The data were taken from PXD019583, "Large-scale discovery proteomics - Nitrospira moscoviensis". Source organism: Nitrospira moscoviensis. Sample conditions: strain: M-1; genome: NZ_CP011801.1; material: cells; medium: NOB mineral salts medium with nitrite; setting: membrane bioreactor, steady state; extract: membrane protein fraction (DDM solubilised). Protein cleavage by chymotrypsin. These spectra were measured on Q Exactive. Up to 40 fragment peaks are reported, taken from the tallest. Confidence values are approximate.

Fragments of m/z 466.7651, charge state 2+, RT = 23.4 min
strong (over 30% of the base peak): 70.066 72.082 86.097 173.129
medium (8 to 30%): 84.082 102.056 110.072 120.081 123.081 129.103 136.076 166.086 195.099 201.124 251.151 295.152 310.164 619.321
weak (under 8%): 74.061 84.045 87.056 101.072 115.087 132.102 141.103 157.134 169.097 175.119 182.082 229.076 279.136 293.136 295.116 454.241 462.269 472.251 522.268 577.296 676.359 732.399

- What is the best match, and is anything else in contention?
  SLLPAERF (good)

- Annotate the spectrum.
  70.066  P immonium
84.045  E-H2O immonium
86.097  L/I immonium
102.056  E immonium
120.081  F immonium
141.103  int PA-CO
166.086  y1
169.097  int PA
173.129  a2
201.124  b2
310.164  y5²⁺
454.241  int PAER
522.268  y4
619.321  y5
732.399  y6

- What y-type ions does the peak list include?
  y1, y4, y5 and y6.

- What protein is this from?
  Uncharacterized protein (NITMOv2_4858, A0A0K2GJV9), residues 40 to 47.

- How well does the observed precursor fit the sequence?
  The m/z calculates to 466.7636, so the error is +3.1 ppm.

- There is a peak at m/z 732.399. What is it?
  m/z 732.399 is due to y6, that is, the last 6 residues (LPAERF), charge 1+.